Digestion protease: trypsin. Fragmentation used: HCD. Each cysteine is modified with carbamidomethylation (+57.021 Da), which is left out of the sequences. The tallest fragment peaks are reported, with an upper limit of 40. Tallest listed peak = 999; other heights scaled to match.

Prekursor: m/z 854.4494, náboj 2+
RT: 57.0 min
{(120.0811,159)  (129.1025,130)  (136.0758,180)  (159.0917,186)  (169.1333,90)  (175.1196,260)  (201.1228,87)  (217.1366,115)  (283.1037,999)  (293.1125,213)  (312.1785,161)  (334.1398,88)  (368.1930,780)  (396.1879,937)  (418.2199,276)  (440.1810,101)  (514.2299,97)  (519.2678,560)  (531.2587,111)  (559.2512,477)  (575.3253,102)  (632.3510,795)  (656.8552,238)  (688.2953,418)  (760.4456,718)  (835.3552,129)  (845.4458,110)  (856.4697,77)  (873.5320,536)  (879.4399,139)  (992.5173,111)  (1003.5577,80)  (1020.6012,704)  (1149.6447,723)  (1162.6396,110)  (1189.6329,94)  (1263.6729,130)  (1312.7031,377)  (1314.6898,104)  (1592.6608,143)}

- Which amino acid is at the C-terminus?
  R (arginine).

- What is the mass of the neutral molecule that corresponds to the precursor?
  A neutral mass of 1706.884 Da follows from (m/z − 1.00728) × 2.

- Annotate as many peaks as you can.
  175.12 y1 +R, 418.22 y3 +GW, 519.27 y4 +T, 632.35 y5 +L, 760.45 y6 +K, 873.53 y7 +L, 1020.60 y8 +F, 1149.64 y9 +E, 575.33 y9^2, 1312.70 y10 +Y, 656.86 y10^2, 283.10 b3 +(-17.03)-QGN, 396.19 b4 +L, 559.25 b5 +Y, 688.30 b6 +E, 835.36 b7 +F, 1189.63 b10 +LKL, 368.19 a4, 531.26 a5, 845.45 prec-H2O^2, 293.11 internal YE, 440.18 internal YEF, 120.08 immonium F, 136.08 immonium Y, 159.09 immonium W

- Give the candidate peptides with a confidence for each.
  (-17.03)-QGNLYEFLKLTGWR
Estimated confidence: near certain

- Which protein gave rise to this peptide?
  5'-nucleotidase domain-containing protein 3 (NT5DC3, Q86UY8), residues 367 to 380.

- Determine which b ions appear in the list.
  b3, b4, b5, b6, b7 and b10.

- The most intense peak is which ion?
  m/z 283.1037 = b3; the first 3 residues (QGN), charge 1+.